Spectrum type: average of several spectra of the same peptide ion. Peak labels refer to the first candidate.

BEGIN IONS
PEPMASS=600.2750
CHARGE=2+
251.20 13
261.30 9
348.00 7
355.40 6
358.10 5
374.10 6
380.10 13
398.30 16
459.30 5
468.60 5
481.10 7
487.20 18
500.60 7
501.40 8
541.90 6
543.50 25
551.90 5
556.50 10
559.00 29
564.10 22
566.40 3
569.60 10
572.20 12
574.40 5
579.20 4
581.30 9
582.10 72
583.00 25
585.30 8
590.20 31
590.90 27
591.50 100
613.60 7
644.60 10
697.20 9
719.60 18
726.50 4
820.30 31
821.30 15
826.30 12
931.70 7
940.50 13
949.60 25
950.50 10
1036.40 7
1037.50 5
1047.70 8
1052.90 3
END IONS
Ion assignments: y2 (261.30), y3 (374.10), y5 (590.20), y6 (719.60), y7 (820.30), y8 (949.60), b2 (251.20), b3 (380.10), b4 (481.10), b6 (697.20), b7 (826.30), prec-H2O 2+ (591.50), y7 13C (821.30), y8 13C (950.50)
Peptide: YSETESELNK [high]
PTMs: none
Chemical formula: C50H78N12O22
Matched intensity: 42%
Bond coverage: 7 of 9
Protein: Myosin type-2 heavy chain 2 (myo3, O14157)
Taxon: Schizosaccharomyces pombe

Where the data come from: Sample from Schizosaccharomyces pombe. The technique used to fragment the peptides was CID. The fragment scans are low resolution (about ±0.5 m/z).